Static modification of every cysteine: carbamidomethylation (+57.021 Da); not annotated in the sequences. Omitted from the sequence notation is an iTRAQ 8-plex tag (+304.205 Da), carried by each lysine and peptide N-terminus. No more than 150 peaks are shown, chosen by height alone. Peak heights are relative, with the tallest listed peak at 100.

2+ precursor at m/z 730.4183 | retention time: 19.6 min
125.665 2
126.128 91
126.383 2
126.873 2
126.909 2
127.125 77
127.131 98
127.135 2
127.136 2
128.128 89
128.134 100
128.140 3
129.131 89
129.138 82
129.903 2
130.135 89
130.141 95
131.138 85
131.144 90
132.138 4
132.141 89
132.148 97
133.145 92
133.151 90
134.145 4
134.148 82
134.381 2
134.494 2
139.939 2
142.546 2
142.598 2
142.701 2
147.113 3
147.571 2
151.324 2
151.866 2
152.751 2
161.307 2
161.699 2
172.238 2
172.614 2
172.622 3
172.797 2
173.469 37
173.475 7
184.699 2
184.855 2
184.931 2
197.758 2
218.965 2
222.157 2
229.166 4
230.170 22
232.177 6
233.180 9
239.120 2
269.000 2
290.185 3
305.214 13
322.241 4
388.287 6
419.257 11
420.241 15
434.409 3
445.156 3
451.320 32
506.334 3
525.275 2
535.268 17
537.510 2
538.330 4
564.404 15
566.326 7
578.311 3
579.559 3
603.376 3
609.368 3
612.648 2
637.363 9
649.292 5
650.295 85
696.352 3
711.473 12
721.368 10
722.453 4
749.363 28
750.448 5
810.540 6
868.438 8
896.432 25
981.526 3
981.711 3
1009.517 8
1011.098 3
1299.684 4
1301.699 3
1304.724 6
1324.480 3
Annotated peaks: y1 +K at 451.320, y2 +L at 564.404, y3 +F at 711.473, y4 +V at 810.540, b1 +D at 420.241, b2 +D at 535.268, b3 +D at 650.295, b4 +V at 749.363, b5 +F at 896.432, b6 +L at 1009.517, a4 at 721.368, a5 at 868.438, a6 at 981.526, tag ion at 305.214
Putative IDs:
  DDDVFLK | almost certain, 99%
Mods: only the fixed ones | Chemical formula: C52[13C]14H106N14[15N]2O20 | Monoisotopic mass: 1458.8180 Da | Matched intensity: 14% | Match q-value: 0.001 | Protein match: Tryptophan--tRNA ligase, cytoplasmic (WRS1, Q12109) | Residues: 354-360 | Taxon: Saccharomyces cerevisiae | Precursor neutral mass: 1458.822 Da

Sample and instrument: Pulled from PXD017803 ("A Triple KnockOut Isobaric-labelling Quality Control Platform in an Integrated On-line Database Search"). Organism: Saccharomyces cerevisiae. The enzyme used for digestion was trypsin. Acquired with HCD fragmentation.